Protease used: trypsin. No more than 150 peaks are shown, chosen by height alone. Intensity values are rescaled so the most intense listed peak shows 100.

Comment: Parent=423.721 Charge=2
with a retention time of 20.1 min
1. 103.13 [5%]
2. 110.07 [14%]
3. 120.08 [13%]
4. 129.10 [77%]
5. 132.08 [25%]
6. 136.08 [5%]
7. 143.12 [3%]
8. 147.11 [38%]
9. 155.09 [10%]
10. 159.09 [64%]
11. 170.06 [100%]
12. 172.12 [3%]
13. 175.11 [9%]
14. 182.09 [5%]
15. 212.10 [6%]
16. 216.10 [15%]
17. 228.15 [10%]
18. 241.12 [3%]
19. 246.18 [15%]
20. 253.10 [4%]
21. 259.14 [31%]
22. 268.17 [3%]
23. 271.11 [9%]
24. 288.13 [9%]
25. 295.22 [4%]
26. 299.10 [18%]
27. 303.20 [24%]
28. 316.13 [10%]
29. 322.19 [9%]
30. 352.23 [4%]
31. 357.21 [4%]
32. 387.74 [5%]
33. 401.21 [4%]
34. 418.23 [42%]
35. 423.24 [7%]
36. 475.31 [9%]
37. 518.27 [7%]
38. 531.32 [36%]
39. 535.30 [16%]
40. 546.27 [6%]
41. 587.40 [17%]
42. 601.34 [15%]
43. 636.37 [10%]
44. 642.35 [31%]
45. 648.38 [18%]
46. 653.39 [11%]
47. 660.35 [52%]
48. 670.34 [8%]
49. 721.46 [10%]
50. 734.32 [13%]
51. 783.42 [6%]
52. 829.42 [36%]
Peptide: WEIN[Deamidated]GVK [99%]
PTMs: deamidation on N4; Calculated mass: 845.4283 Da; Bonds covered: 6 of 6; Measured neutral mass: 845.427 Da; Order not fixed by the main ion series: none
Ions assigned: 129.10 is y1-H2O+; 147.11 is y1+; 159.09 is imm W; 246.18 is y2+; 288.13 is a2+; 303.20 is y3+; 316.13 is b2+; 401.21 is a3+; 418.23 is y4+; 531.32 is y5+; 642.35 is y6-H2O+; 660.35 is y6+